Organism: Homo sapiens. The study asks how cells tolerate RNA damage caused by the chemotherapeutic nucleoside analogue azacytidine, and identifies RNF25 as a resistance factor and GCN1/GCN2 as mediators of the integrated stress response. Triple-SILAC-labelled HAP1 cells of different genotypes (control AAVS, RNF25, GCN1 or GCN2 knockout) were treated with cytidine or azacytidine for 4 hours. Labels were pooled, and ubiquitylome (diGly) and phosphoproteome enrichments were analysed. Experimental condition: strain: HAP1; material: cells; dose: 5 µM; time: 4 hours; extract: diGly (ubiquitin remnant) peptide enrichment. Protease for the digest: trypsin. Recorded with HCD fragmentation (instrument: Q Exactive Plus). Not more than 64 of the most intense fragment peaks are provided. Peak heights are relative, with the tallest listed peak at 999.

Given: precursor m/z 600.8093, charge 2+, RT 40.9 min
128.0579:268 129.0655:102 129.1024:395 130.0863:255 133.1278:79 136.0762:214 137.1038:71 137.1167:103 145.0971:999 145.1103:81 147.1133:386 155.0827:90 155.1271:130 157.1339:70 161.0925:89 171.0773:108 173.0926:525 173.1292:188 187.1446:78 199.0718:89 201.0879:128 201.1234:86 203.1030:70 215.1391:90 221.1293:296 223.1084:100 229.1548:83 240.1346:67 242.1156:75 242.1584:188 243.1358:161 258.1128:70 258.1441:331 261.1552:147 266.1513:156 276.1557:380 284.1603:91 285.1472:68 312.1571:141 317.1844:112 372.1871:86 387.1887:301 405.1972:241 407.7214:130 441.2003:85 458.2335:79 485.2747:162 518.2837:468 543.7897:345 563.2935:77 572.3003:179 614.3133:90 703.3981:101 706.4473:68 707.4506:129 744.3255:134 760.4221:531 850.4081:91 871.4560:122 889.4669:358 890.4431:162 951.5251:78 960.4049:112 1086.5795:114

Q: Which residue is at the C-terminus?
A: K, that is, lysine.

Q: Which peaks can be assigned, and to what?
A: 147.1133 [y1 +K], 276.1557 [y2 +E], 405.1972 [y3 +E], 518.2837 [y4 +L], 760.4221 [y5 +K(gg)], 889.4669 [y6 +E], 199.0718 [b2 +(pyro)-QS], 312.1571 [b3 +L], 441.2003 [b4 +E], 129.1024 [y1-H2O], 130.0863 [y1-NH3], 258.1441 [y2-H2O], 387.1887 [y3-H2O], 871.4560 [y6-H2O], 171.0773 [a2], 284.1603 [a3], 485.2747 [internal LEK(gg)], 614.3133 [internal EK(gg)LE]

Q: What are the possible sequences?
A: (pyro)-QSLEK(gg)LEEK
Certainty: almost certain